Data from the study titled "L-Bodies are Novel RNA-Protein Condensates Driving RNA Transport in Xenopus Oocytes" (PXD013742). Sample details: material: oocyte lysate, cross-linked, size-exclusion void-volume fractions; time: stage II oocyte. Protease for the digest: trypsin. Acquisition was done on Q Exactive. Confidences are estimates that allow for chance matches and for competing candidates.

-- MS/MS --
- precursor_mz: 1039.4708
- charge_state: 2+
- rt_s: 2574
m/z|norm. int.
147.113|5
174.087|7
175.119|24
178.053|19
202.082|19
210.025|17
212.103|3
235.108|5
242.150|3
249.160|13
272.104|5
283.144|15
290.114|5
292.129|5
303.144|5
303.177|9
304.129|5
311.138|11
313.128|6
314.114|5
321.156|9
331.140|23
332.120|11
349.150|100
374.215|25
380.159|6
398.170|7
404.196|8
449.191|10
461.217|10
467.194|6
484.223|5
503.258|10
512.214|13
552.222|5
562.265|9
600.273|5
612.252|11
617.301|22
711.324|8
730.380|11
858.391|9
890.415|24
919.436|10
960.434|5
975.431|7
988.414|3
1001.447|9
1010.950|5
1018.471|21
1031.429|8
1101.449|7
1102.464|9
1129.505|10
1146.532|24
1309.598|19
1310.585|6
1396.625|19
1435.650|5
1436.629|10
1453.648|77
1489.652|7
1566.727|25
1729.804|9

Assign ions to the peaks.
b3: 349.150
y12: 1453.648
y13: 1566.727
y3: 374.215
y1: 175.119
y7: 890.415
y9: 1146.532
b3-H2O: 331.140
y5: 617.301
y8: 1018.471
b2: 202.082
y11: 1396.625
y10: 1309.598
internal-FY-CO: 283.144
b4: 512.214
b3-NH3: 332.120
y6: 730.380
internal-FY: 311.138
y12-NH3: 1436.629
y9-NH3: 1129.505
y4: 503.258
y8-NH3: 1001.447
a3: 321.156
y2: 303.177
y14: 1729.804
a2: 174.087
internal-SFY: 398.170
internal-SFY-H2O: 380.159
internal-SF: 235.108
y5-NH3: 600.273
a4: 484.223
internal-YQ: 292.129
y12-H2O: 1435.650

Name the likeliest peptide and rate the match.
NSFYIGSYQQC[Carbamidomethyl]INEAQR
Chance of being right: 0.99
Alternatives: nothing close

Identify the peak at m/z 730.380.
The ion y6 accounts for m/z 730.380: the last 6 residues (INEAQR), charge 1+.

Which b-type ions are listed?
b2, b3 and b4.

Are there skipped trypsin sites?
Zero missed sites.

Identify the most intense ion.
The signal at m/z 349.150 is annotated b3: the first 3 residues (NSF), charge 1+.